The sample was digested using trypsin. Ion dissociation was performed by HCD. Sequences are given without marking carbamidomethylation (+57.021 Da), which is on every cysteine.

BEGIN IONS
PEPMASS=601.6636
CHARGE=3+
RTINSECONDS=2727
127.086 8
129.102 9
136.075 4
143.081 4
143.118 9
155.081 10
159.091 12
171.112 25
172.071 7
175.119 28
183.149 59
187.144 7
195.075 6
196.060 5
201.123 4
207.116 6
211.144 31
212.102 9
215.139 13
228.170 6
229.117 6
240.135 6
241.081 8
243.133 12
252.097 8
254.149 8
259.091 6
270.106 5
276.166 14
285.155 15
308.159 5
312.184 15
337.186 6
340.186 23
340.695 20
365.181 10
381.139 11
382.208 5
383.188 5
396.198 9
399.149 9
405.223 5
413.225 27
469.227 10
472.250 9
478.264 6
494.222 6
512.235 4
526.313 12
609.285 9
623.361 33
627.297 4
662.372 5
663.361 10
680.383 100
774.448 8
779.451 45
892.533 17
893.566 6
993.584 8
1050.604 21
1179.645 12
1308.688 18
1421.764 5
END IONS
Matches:
#1 IGNPLEEGTLVGPLHTR (0.99)
Calculated mass: 1801.9686 Da | Error: +0.2 ppm | Backbone bonds with an ion: 15 of 16 | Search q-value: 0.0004 | Measured neutral mass: 1801.969 Da
Fragment ions: y6 = 680.383, internal PL-CO = 183.149, y7 = 779.451, y5 = 623.361, internal PL = 211.144, y1 = 175.119, y3 = 413.225, b2 = 171.112, internal PLE = 340.186, y10 = 1050.604, y6++ = 340.695, y12 = 1308.688, y8 = 892.533, b3 = 285.155, y5++ = 312.184, y2 = 276.166, internal TL = 215.139, internal LE = 243.133, y11 = 1179.645, y4 = 526.313, b4-NH3 = 365.181, internal PLEE = 469.227, y6-NH3 = 663.361, internal GP = 155.081, y3-NH3 = 396.198, internal NP = 212.102, a2 = 143.118, internal GP-CO = 127.086, internal VGP = 254.149, y9 = 993.584, internal EE-H2O = 241.081, internal GN = 172.071, internal TL-CO = 187.144, b5-NH3 = 478.264, y3++ = 207.116, internal EE = 259.091, y13 = 1421.764, y6-H2O = 662.372, internal GPLH = 405.223, b4 = 382.208, internal PLEEGT = 627.297